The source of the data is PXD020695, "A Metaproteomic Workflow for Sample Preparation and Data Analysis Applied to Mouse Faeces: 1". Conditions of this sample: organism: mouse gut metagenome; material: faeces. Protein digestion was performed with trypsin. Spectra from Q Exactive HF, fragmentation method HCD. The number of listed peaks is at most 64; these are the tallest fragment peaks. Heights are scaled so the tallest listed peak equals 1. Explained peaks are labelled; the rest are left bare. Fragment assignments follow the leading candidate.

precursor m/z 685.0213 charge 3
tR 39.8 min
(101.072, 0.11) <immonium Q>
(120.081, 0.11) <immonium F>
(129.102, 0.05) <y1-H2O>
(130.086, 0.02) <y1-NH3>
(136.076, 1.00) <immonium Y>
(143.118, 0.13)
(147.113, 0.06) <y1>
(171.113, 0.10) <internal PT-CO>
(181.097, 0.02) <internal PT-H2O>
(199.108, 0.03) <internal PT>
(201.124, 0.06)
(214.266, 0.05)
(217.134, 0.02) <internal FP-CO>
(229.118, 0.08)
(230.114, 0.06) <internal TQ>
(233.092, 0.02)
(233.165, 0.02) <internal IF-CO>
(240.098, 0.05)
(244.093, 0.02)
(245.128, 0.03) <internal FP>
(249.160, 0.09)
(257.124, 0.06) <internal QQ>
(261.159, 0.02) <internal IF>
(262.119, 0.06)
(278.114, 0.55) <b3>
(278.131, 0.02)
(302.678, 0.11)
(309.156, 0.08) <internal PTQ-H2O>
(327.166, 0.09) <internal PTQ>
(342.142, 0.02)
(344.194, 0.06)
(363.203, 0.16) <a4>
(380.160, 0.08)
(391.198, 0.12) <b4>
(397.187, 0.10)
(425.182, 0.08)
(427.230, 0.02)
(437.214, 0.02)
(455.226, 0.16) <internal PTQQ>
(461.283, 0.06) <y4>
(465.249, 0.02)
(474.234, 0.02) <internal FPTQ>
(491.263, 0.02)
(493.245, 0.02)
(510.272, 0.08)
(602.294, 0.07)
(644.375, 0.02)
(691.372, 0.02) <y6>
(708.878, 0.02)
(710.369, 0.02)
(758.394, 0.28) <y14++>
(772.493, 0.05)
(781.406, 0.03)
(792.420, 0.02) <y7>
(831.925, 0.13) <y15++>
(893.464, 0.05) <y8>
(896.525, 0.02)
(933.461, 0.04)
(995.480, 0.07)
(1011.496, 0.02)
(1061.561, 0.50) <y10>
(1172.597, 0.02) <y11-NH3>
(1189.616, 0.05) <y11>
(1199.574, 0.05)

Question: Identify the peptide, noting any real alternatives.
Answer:
1. GGYIFPTQQPATTTEASRK	almost certain, 99%

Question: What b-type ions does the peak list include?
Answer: b3 and b4.

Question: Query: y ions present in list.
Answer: y1, y4, y6, y7, y8, y10, y11, y14 and y15.

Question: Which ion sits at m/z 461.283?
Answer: The peak at m/z 461.283 is the ion y4, which here means the last 4 residues (ASRK), charge 1+.

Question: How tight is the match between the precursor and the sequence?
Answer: From the calculated m/z, 685.0165, an error of +7.0 ppm follows.